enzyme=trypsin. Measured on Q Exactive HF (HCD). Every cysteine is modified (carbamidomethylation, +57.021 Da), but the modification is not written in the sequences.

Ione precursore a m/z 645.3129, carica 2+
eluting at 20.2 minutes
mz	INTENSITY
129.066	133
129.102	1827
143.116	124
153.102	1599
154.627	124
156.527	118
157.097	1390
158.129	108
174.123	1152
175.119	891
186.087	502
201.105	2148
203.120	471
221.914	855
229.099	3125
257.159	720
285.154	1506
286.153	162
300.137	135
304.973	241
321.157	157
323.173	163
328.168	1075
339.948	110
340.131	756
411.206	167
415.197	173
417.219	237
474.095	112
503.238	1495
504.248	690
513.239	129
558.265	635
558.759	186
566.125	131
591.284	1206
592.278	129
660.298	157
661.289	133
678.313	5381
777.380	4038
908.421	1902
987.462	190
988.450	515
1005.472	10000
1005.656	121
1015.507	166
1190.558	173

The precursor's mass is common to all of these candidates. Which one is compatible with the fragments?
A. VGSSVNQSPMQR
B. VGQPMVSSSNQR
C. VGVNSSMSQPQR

VGQPMVSSSNQR (B). For the b and y ions, the match counts are 4 for A, 14 for B and 4 for C.

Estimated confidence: almost certain, 99%
Ions assigned:
129.10	a2
157.10	b2
175.12	y1
186.09	int. GQ
201.11	int. PM-CO
229.10	int. PM
257.16	a3
285.15	b3
286.15	y2-NH3
328.17	int. PMV
415.20	int. PMVS
417.22	y3
503.24	y9++
504.25	y4
513.24	b5
558.27	y10-H2O++
558.76	y10-NH3++
591.28	y5
660.30	y6-H2O
661.29	y6-NH3
678.31	y6
777.38	y7
908.42	y8
987.46	b10
988.45	y9-NH3
1005.47	y9
1190.56	y11